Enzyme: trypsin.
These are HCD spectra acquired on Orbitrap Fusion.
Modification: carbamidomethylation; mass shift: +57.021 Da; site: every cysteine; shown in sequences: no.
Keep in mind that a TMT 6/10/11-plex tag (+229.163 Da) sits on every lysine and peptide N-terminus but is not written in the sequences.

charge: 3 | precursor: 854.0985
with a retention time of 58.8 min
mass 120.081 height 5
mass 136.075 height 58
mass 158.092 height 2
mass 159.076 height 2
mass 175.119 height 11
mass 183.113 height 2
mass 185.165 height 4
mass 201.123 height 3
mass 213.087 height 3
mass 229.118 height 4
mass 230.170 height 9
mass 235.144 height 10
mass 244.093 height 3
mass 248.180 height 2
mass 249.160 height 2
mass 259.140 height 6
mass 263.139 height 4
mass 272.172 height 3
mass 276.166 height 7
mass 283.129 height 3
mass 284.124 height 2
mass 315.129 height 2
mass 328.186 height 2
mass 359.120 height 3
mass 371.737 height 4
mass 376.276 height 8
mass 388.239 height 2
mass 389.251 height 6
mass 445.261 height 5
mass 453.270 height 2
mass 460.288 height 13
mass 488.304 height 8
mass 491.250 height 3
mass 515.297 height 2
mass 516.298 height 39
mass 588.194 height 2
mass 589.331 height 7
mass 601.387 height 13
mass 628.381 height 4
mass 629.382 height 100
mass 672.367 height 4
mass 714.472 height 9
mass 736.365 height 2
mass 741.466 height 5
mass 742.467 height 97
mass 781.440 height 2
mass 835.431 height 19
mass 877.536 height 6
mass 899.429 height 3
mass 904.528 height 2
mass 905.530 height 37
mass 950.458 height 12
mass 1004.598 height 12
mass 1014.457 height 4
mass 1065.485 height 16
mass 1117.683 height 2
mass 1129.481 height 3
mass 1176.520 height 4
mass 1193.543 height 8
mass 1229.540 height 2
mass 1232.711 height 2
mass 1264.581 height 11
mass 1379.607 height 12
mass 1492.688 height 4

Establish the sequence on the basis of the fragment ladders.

The precursor at m/z 854.0985, charge 3+, has a neutral mass of 2559.274 Da.

With water plus a proton (19.018) as the starting point, the y ladder from the C-terminus reads:
y1 175.119: +156.101 = R
y2 276.166: +101.047 = T
y3 389.251: +113.085 = L/I
y4 460.288: +71.037 = A
y5 589.331: +129.043 = E
y6 736.365: +147.034 = M(+15.99)
y7 899.429: +163.064 = Y
y8 1014.457: +115.028 = D
y9 1129.481: +115.024 = D
Subtracting the last y ion from MH+: 1430.80 = an unresolved gap

b ladder as read from the N-terminus, with a proton (1.007) as the base:
b2 388.239: +387.232 = a gap that could be A + S, or G + T, after taking off the terminal +229.16
b3 445.261: +57.022 = G
b4 516.298: +71.037 = A
b5 629.382: +113.084 = L/I
b6 742.467: +113.085 = L/I
b7 905.530: +163.063 = Y
b8 1004.598: +99.068 = V
b9 1117.683: +113.085 = L/I
b10 1232.711: +115.028 = D

Across the two ladders, b 1232.711 to the complement of y 1129.481: 199.10 = a gap that could be A + Q

Partial sequence: [387.232 Da]GALLYVLD[199.10 Da]DDYM[Oxidation]EALTR. L stands for leucine or isoleucine, which have the same mass.

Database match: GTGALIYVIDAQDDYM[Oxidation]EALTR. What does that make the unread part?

[TMT6plex]-GT weighs 387.232, for the gap of 387.232.
AQ weighs 199.096, for the gap of 199.10.
The whole peptide comes to 2559.273 Da, against 2559.274 measured.

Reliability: firm
Fragment ions:
136.075,imm. Y
158.092,y_1-NH3
159.076,int. TG
175.119,y_1
201.123,int. ID-CO
229.118,int. ID
230.170,whole tag
235.144,int. YV-CO
244.093,int. QD
259.140,y_2-NH3
263.139,int. YV
276.166,y_2
315.129,int. DAQ
328.186,int. VID
359.120,int. QDD
388.239,b_2
389.251,y_3
445.261,b_3
460.288,y_4
488.304,a_4
491.250,int. YVID
516.298,b_4
589.331,y_5
601.387,a_5
629.382,b_5
672.367,y_6-CH4SO
714.472,a_6
736.365,y_6
742.467,b_6
835.431,y_7-CH4SO
877.536,a_7
899.429,y_7
905.530,b_7
950.458,y_8-CH4SO
1004.598,b_8
1014.457,y_8
1065.485,y_9-CH4SO
1117.683,b_9
1129.481,y_9
1193.543,y_10-CH4SO
1232.711,b_10
1264.581,y_11-CH4SO
1379.607,y_12-CH4SO
1492.688,y_13-CH4SO